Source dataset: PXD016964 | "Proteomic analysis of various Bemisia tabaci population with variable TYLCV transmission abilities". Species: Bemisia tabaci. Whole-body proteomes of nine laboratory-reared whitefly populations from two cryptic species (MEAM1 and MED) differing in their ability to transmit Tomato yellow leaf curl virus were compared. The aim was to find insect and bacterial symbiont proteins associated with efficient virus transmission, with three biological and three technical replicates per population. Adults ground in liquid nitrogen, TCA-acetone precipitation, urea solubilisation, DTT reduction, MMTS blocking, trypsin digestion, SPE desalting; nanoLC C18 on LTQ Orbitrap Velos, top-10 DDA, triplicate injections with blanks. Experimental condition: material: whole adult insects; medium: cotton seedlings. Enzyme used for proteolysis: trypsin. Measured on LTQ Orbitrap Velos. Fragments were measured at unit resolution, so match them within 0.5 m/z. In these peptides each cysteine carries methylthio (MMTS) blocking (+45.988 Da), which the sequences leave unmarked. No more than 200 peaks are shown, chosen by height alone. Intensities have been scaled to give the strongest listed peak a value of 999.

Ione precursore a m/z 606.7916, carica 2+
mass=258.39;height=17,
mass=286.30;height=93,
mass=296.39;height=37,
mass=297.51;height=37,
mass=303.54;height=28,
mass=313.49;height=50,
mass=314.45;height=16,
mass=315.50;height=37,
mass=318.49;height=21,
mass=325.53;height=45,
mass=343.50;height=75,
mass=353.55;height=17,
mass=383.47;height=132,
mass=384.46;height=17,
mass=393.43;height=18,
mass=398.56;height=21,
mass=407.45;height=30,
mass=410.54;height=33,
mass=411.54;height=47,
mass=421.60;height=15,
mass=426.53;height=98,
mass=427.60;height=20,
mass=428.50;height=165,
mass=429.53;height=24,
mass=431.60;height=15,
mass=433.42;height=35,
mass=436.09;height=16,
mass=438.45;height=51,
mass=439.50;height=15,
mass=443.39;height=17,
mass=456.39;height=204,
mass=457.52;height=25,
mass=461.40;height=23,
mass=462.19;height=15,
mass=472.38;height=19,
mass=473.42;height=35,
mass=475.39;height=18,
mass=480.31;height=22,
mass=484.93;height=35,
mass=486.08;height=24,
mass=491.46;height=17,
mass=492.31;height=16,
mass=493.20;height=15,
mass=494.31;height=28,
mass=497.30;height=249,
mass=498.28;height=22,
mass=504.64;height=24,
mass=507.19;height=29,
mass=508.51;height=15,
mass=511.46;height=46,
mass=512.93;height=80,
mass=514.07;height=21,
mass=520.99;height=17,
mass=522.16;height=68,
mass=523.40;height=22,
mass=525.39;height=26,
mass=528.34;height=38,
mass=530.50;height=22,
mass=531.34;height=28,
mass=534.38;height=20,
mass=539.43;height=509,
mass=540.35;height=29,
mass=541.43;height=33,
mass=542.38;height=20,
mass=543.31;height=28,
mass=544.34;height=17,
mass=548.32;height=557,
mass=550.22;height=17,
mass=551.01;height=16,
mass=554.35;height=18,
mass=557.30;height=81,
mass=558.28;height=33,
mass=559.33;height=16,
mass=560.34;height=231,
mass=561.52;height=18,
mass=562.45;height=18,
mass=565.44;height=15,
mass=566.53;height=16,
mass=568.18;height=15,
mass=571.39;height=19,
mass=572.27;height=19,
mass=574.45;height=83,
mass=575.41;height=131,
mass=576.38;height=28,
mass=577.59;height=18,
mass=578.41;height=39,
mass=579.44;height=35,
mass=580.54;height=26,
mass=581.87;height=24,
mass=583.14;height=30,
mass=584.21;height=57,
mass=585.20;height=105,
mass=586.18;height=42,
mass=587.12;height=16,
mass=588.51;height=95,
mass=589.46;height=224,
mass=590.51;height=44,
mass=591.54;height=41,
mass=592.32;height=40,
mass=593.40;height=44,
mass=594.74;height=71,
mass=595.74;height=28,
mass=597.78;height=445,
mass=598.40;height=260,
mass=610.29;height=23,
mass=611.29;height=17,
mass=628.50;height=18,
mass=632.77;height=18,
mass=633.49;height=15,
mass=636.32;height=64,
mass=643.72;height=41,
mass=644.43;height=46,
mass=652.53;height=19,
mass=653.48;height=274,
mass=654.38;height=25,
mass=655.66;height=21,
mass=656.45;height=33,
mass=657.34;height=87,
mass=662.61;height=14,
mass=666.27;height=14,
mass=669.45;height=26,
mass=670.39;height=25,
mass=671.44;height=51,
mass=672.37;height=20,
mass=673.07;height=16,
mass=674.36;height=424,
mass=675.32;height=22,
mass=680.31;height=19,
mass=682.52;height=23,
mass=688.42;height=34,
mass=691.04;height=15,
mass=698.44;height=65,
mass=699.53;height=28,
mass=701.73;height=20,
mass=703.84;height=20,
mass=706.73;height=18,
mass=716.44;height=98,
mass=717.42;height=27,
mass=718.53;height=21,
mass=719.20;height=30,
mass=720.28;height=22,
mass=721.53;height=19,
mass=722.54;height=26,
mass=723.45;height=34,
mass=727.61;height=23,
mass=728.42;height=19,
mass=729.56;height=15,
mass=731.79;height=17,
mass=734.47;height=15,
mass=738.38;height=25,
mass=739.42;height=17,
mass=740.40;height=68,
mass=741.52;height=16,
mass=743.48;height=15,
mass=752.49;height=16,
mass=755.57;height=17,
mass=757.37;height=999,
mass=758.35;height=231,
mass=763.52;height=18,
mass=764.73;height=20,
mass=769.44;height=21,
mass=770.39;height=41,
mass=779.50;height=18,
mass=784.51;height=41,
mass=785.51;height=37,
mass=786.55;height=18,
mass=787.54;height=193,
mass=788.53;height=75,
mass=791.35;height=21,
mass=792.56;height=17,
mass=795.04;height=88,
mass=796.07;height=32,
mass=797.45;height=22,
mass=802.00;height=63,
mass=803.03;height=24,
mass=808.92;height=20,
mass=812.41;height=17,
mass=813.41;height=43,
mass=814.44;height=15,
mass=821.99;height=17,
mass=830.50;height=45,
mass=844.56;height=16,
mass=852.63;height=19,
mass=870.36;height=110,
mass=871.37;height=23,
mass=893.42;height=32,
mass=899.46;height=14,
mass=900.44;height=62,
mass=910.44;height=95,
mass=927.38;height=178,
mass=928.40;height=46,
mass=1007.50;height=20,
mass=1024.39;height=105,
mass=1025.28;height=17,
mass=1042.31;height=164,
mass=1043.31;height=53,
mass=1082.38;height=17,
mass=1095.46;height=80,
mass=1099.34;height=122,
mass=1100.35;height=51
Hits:
1. LGDGLFLNSCK (prob. 99%)
Modifications: only the fixed ones
Chemical formula: C52H85N13O16S2
Precursor mass error: +0.6 ppm
Explained intensity: 32%
Bond coverage: 8 of 10
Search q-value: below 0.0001
Peak annotations:
286.30: b3
456.39: b5
457.52: b5 iso1
497.30: y4
498.28: y4 iso1
512.93: y9-H2O++
585.20: b6-H2O
586.18: b6-H2O iso1
597.78: precursor-H2O++
610.29: y5
698.44: b7-H2O
699.53: b7-H2O iso1
716.44: b7
717.42: b7 iso1
757.37: y6
758.35: y6 iso1
813.41: b8-NH3
814.44: b8-NH3 iso1
830.50: b8
870.36: y7
871.37: y7 iso1
900.44: b9-NH3
910.44: y8-NH3
927.38: y8
928.40: y8 iso1
1042.31: y9
1043.31: y9 iso1
1099.34: y10
1100.35: y10 iso1